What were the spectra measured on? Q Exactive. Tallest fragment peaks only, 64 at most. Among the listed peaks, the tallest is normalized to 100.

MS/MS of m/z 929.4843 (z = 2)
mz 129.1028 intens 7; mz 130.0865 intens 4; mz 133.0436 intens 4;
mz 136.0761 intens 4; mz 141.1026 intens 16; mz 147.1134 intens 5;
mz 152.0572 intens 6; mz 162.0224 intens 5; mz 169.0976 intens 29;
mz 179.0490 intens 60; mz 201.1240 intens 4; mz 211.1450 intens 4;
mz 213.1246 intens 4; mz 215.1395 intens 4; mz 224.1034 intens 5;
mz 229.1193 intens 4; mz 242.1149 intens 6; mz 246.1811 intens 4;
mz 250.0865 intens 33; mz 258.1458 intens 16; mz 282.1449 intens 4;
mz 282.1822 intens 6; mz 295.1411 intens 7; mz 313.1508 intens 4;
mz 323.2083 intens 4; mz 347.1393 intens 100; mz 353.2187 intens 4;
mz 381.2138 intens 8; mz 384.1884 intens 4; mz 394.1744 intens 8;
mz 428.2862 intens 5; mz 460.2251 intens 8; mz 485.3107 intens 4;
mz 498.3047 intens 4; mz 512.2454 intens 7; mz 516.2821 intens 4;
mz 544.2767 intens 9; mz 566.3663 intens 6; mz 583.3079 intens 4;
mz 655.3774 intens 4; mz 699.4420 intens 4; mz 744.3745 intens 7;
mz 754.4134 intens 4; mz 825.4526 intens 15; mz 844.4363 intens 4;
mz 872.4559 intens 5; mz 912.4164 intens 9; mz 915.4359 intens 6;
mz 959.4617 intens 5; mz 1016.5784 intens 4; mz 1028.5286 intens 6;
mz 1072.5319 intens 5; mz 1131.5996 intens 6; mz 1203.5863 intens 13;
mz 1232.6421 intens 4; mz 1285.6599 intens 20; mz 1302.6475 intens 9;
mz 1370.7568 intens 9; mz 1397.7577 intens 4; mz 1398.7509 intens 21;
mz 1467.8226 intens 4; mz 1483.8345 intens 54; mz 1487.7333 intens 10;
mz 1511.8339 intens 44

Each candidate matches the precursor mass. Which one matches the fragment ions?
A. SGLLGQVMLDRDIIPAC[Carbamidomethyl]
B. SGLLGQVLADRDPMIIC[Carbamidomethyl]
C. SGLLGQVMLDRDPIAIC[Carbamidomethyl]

Best fit: A
The b and y ions that match come to 16 for A, 7 for B and 11 for C.

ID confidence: 99%
Labelled peaks: imm(C(cam)) 133.0436, int. PA-CO 141.1026, int. PA 169.0976, y1 179.0490, int. LD-CO 201.1240, int. IP 211.1450, int. LD 229.1193, y2 250.0865, b3 258.1458, int. IPA 282.1822, y3 347.1393, b4-H2O 353.2187, y4 460.2251, int. RDII 498.3047, b7 655.3774, y13^2+ 744.3745, y7 844.4363, y8 959.4617, y9 1072.5319, y10 1203.5863, b12 1285.6599, y11 1302.6475, a13 1370.7568, b13 1398.7509, a14 1483.8345, y13 1487.7333, b14 1511.8339